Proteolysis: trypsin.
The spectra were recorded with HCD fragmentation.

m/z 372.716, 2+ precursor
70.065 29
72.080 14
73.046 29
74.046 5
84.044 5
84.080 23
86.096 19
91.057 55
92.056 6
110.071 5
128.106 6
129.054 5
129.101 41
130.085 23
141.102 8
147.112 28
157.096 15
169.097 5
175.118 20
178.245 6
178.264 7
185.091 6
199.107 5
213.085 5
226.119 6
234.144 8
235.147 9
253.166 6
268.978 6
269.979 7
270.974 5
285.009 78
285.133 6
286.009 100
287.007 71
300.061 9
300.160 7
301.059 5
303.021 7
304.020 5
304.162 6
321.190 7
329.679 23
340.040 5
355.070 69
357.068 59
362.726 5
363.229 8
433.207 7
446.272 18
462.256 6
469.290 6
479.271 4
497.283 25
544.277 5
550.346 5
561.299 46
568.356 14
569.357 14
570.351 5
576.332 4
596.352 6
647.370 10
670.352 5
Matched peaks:
- y1-H2O, 129.101
- imm. P, 70.065
- y1, 147.112
- imm. K-NH3, 84.080
- y1-NH3, 130.085
- y6, 647.370
- a2, 141.102
- b2, 169.097
- imm. E-H2O, 84.044
- y5, 576.332
Sequence: PAKTAEK - very weak / PGKVESK - very weak
Another sequence also explains some of the peaks.
Observed mass: 743.417 Da